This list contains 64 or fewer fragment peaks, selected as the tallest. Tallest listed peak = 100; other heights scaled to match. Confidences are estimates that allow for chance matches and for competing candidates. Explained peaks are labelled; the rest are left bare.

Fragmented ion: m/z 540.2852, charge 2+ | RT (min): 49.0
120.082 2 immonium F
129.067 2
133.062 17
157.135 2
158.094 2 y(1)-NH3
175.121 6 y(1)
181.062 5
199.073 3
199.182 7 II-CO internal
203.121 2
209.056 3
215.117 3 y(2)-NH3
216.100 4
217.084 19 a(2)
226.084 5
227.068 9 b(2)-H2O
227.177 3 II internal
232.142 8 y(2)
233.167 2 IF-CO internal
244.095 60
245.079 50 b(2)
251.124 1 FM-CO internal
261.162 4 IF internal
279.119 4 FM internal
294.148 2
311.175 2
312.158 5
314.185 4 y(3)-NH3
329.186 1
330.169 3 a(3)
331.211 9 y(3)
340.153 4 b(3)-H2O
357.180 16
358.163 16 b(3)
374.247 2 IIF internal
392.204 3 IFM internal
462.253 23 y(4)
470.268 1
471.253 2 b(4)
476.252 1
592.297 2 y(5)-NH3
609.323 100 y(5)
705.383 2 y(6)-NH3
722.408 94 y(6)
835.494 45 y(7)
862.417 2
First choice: DQ(deam)IIFMVGR, 95%; alternatively DQIIFMVGR via the M+1 peak, 5%
Mods: deamidation on Q2; Elemental formula: C48H78N12O14S; Share of listed intensity explained: 76%; Bond coverage: 7 of 8; Neutral mass: 1078.556 Da

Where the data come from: Species of origin: Homo sapiens. Cleaved with trypsin. Peptides were fragmented with HCD.